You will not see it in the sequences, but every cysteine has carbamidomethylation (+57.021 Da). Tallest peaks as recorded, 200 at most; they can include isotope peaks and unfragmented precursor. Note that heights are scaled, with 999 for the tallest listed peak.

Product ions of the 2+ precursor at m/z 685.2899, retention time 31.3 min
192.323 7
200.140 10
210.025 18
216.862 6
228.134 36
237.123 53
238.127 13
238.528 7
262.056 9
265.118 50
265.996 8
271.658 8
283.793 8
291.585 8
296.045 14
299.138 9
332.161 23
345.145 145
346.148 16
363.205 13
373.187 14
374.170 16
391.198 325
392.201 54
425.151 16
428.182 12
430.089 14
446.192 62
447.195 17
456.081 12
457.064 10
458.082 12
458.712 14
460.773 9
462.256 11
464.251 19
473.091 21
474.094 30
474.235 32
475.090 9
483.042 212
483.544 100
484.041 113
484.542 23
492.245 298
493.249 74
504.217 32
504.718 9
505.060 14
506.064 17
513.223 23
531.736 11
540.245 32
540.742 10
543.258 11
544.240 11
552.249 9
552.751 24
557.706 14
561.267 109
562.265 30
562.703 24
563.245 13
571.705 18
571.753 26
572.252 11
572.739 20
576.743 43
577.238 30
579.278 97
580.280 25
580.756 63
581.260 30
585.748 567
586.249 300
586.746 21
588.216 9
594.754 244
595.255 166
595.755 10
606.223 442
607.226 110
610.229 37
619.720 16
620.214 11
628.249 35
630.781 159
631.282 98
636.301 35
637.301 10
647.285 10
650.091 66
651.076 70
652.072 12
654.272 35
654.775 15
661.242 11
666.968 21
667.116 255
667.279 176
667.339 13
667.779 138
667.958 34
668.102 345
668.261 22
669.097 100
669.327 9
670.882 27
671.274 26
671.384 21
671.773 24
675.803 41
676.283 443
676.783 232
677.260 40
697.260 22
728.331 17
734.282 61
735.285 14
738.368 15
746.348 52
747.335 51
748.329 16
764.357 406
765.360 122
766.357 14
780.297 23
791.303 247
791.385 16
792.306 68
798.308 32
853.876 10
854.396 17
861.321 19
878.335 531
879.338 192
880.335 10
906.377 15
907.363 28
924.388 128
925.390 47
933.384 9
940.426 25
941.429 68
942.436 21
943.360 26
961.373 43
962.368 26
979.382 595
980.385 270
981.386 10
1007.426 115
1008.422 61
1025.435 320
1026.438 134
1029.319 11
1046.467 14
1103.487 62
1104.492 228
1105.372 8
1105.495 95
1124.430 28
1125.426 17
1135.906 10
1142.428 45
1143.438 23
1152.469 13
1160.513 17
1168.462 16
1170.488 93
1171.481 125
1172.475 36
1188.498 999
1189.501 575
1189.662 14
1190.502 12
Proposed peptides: {"NLYTSGQCTYY": "almost certain, 99%"}
Modifications: only the fixed ones
Intensity explained: 61%
Specificity: one end was not made by the enzyme
Residues the ladder does not order: N1-L2
Peak assignments:
345.145: y2
446.192: y3
606.223: y4
734.282: y5
791.303: y6
878.335: y7
979.382: y8
228.134: b2
391.198: b3
492.245: b4
579.278: b5
636.301: b6
764.357: b7
924.388: b8
1025.435: b9
1188.498: b10
428.182: y3-H2O
588.216: y4-H2O
961.373: y8-H2O
1124.430: y9-H2O
373.187: b3-H2O
374.170: b3-NH3
474.235: b4-H2O
561.267: b5-H2O
746.348: b7-H2O
747.335: b7-NH3
906.377: b8-H2O
907.363: b8-NH3
1007.426: b9-H2O
1170.488: b10-H2O
1171.481: b10-NH3
200.140: a2
363.205: a3
464.251: a4
676.283: p-H2O++
237.123: internal-YT-CO
265.118: internal-YT
425.151: internal-CTY
238.127: internal-YT-CO isotope
346.148: y2 isotope
392.201: b3 isotope
447.195: y3 isotope
493.249: b4 isotope
580.280: b5 isotope
607.226: y4 isotope
637.301: b6 isotope
676.783: p-H2O++ isotope
735.285: y5 isotope
765.360: b7 isotope
766.357: b7 2nd isotope
792.306: y6 isotope
879.338: y7 isotope
880.335: y7 2nd isotope
925.390: b8 isotope
962.368: y8-H2O isotope
980.385: y8 isotope
981.386: y8 2nd isotope
1008.422: b9-H2O isotope
1026.438: b9 isotope
1125.426: y9-H2O isotope
1172.475: b10-NH3 isotope
1189.501: b10 isotope
1190.502: b10 2nd isotope

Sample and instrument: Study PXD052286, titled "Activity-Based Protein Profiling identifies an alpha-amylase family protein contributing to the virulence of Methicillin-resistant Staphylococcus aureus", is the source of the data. Sample source (organism): Staphylococcus aureus. Activity-based protein profiling was used to find active retaining glycosidases in methicillin-resistant Staphylococcus aureus as possible drug targets. Live USA300 JE2 cells were labelled with a cocktail of three biotinylated glycosidase probes or with DMSO vehicle, in three biological replicates, and the probe-bound proteins were enriched on streptavidin and identified by LC-MS/MS. Candidate enzymes were then tested by CRISPRi silencing for growth, biofilm formation and virulence. Live cells labelled with biotinylated probes (2 µM) or DMSO, lysed in RIPA, streptavidin enrichment, on-bead trypsin digestion, C18 cleanup; nanoLC C18 60 min gradient, Orbitrap Exploris 480 DDA Top20; Proteome Discoverer 2.5. Experimental condition: strain: USA300 JE2; material: cells; medium: tryptic soy agar with 100 mM MgCl2; time: 24 h growth; extract: streptavidin enrichment of probe-labelled proteins. The digesting enzyme was trypsin. Fragmentation technique: CID.